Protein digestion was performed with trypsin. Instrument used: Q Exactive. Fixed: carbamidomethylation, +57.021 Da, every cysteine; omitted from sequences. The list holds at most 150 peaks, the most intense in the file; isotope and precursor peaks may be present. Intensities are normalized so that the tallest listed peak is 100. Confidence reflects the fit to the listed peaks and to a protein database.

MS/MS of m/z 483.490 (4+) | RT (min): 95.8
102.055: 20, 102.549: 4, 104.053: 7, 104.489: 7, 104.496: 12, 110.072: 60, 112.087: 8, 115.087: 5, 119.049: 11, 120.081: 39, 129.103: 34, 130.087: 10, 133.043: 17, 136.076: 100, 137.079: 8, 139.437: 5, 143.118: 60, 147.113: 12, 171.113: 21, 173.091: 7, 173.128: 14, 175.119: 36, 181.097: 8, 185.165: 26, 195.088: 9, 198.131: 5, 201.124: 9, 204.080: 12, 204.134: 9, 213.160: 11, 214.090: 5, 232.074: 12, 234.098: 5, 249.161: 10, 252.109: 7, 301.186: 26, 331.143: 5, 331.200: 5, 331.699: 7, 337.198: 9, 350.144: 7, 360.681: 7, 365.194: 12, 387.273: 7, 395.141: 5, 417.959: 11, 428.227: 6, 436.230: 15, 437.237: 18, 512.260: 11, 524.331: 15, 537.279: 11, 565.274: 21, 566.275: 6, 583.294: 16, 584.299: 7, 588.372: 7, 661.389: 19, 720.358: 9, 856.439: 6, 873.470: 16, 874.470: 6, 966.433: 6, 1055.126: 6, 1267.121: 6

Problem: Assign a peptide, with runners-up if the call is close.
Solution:
  HGGLAEYCAVPDHHLVR	almost certain

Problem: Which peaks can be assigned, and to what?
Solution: 136.08 [imm Y]; 110.07 [imm H]; 175.12 [y1]; 565.27 [b6]; 102.06 [imm E]; 661.39 [y5]; 437.24 [y7^2+]; 133.04 [imm C(cam)]; 873.47 [y7]; 524.33 [y4]; 436.23 [b5]; 365.19 [b4]; 537.28 [a6]; 337.20 [a4]; 195.09 [b2]; 137.08 [imm Y M+1]; 112.09 [imm R-17]; 252.11 [b3]; 387.27 [y3]; 350.14 [int. PDH]; 566.28 [b6 M+1]; 428.23 [y7-18^2+]; 856.44 [y7-17]; 874.47 [y7 M+1]; 234.10 [b3-18]; 331.20 [y5^2+]; 395.14 [int. YCA]; 331.14 [int. CAV]

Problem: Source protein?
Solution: Chlorophyll synthesis pathway protein BchC (L490_0932, A0ABR4RH52), residues 105 to 121.

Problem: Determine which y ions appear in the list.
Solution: y1, y3, y4, y5 and y7.

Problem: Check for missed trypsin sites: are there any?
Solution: Zero missed sites.

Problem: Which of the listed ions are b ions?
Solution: b2, b3, b4, b5 and b6.